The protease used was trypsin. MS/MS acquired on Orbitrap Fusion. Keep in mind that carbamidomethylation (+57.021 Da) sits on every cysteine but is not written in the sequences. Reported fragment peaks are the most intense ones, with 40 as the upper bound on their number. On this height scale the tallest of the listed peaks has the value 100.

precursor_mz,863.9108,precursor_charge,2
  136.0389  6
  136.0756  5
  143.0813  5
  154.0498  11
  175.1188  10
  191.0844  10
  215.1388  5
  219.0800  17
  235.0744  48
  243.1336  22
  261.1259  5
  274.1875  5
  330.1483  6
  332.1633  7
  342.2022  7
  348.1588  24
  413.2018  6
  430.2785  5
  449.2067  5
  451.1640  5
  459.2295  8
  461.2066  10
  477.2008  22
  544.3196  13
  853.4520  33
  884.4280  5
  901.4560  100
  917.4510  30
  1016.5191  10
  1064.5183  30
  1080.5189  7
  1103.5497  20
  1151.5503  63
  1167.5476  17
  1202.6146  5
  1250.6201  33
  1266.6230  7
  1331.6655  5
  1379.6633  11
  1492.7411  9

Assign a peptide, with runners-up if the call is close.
{"SM[Oxidation]LEVSYPMENGVVR": "99%"}

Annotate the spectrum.
136.0756 [imm Y]; 175.1188 [y1]; 215.1388 [LE-CO internal]; 235.0744 [b2]; 243.1336 [LE internal]; 261.1259 [M[Oxidation]L internal]; 274.1875 [y2]; 330.1483 [b3-H2O]; 342.2022 [LEV internal]; 348.1588 [b3]; 413.2018 [b4-CH4SO]; 430.2785 [y4]; 449.2067 [a4]; 477.2008 [b4]; 544.3196 [y5]; 884.4280 [y8-NH3]; 901.4560 [y8]; 1064.5183 [y9]; 1151.5503 [y10]; 1250.6201 [y11]; 1379.6633 [y12]; 1492.7411 [y13]